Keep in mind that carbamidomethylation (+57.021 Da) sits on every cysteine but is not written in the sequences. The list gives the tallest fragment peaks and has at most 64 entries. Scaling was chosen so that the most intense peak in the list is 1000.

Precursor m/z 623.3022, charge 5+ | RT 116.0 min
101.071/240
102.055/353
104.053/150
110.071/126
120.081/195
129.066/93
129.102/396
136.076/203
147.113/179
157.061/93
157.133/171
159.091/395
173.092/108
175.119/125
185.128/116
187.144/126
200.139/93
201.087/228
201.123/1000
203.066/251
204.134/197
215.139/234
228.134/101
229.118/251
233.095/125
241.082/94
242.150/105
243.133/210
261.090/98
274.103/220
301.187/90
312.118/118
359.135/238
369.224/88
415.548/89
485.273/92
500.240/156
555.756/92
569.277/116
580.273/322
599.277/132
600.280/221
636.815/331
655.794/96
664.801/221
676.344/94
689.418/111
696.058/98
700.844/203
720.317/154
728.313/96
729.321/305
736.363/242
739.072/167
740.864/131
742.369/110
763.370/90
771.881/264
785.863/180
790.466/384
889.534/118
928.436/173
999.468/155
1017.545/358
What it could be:
1. KQVEQEKCEIQAALEEAEASLEHEEGK 50%
2. KQVEQEKCELQAALEEAEASLEHEEGK 50%
These differ only by I and L, which have the same mass.
Observed mass: 3111.475 Da
Matched peaks for the first candidate:
129.102 → y1-H2O
102.055 → Imm-E
636.815 → b10²⁺
580.273 → b9²⁺
729.321 → y13²⁺
771.881 → b13²⁺
736.363 → b12²⁺
101.071 → Imm-Q
664.801 → y12²⁺
600.280 → y11²⁺
700.844 → b11²⁺
204.134 → y2
120.081 → b2-H2O²⁺
785.863 → y14²⁺
147.113 → y1
928.436 → y8
500.240 → y9²⁺
999.468 → y9
720.317 → y13-H2O²⁺
599.277 → y5
110.071 → Imm-H
742.369 → b6
655.794 → y12-H2O²⁺
728.313 → y6
555.756 → y10-H2O²⁺
485.273 → b4
763.370 → b13-NH3²⁺

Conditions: The origin of the sample is Homo sapiens. The proteins were cleaved with trypsin. The peptide ions were fragmented by HCD.